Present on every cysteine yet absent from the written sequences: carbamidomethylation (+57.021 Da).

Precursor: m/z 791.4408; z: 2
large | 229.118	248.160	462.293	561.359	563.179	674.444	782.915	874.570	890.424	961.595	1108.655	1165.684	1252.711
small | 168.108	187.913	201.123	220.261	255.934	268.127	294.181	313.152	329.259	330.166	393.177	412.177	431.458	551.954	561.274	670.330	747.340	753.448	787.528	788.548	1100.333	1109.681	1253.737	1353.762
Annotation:
248.16 y2 +TK
462.29 y4 +TL
561.36 y5 +V
674.44 y6 +L
787.53 y7 +I
874.57 y8 +S
961.60 y9 +S
1108.66 y10 +F
1165.68 y11 +G
1252.71 y12 +S
1353.76 y13 +T
229.12 b2 +LD
330.17 b3 +T
890.42 b9-H2O
201.12 a2
393.18 int TSGF
Proposed peptide: LDTSGFSSILVTLTK (prob. 0.99)
Mods: none
Chemical formula: C71H120N16O24
Calculated mass: 1580.8661 Da
Share of listed intensity explained: 69%
Bond coverage: 11 of 14
Organism: Homo sapiens
Residues the ladder does not order: L1-D2, T12-L13, T14-K15

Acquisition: The sample comes from Homo sapiens. Conditions of this sample: strain: NB4; material: cells; medium: RPMI-1640; method: label-free nanoLC-MS/MS, Q Exactive, Top10 HCD. The proteins were cleaved with trypsin. Fragment ions were generated by HCD.